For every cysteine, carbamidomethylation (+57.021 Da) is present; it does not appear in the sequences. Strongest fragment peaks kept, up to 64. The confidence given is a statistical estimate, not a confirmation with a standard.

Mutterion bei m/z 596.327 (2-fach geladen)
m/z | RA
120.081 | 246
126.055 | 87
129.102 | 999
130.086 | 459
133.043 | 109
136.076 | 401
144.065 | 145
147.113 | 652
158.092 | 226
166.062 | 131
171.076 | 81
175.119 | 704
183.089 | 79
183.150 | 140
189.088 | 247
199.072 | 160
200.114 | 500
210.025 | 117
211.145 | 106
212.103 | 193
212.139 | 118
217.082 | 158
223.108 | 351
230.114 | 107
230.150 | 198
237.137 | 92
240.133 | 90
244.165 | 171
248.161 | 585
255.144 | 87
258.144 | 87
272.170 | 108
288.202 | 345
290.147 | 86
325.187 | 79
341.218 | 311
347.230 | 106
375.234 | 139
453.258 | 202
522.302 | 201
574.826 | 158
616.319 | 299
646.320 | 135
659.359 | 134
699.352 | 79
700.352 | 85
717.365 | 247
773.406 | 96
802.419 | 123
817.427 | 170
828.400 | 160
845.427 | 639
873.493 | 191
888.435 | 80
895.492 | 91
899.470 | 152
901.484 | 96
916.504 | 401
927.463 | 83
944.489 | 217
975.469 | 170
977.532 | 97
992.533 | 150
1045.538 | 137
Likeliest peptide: (carb)-RPGVYTQVTK (prob. 0.80)
Precursor neutral mass: 1190.639 Da
Annotated peaks:
129.102  y1-H2O
130.086  y1-NH3
136.076  imm(Y)
147.113  y1
200.114  b1
230.150  y2-H2O
248.161  y2
347.230  y3
453.258  b4
616.319  b5
646.320  internal PGVYTQ
699.352  b6-H2O
700.352  b6-NH3
717.365  b6
817.427  a7
828.400  b7-NH3
845.427  b7
895.492  y8
916.504  a8
927.463  b8-NH3
944.489  b8
992.533  y9
1045.538  b9

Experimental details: The sample was obtained from Homo sapiens. Sample details: material: serum; clinical group: HLA-conferred type 1 diabetes risk; time: time of delivery. Digestion protease: trypsin. Instrument: Q Exactive HF (fragmentation by HCD).